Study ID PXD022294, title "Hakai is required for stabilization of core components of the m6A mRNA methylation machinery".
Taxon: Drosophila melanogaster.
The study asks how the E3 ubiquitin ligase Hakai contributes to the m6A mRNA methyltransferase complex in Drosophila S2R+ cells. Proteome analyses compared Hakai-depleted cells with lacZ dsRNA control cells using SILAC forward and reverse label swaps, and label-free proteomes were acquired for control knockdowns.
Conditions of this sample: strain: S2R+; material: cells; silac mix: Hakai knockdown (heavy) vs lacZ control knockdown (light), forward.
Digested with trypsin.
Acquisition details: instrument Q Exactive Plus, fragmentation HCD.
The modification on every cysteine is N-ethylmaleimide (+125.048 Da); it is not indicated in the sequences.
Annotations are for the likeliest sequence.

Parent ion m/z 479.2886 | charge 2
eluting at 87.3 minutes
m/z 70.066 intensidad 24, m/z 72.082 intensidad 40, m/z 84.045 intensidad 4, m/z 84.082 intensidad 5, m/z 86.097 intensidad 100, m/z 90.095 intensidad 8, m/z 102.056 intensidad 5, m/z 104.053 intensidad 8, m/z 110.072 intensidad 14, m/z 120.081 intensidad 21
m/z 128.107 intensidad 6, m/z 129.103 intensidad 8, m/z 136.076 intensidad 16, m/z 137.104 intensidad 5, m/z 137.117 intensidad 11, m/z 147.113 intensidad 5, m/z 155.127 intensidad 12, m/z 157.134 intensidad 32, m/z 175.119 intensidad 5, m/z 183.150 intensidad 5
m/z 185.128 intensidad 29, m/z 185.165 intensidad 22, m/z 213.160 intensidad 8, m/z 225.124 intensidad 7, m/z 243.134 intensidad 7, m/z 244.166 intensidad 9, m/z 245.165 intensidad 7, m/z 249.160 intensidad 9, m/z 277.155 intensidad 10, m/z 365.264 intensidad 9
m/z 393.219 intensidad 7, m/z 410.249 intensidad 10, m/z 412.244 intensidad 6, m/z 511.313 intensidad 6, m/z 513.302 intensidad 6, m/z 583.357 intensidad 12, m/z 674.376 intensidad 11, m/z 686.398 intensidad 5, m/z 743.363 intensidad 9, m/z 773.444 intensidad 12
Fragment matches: 155.127: y1 | 412.244: y3 | 511.313: y4 | 674.376: y5 | 773.444: y6 | 185.128: b2 | 137.117: y1-H2O | 157.134: a2 | 185.165: internal LV-CO | 213.160: internal LV | 72.082: V immonium | 86.097: L/I immonium | 136.076: Y immonium
Putative IDs:
1. ALVYVWAK(+8) (prob. 0.99)
Elemental formula: C42[13C]6H72N8[15N]2O10
Calculated monoisotopic mass: 956.5575 Da
Taxon: Drosophila melanogaster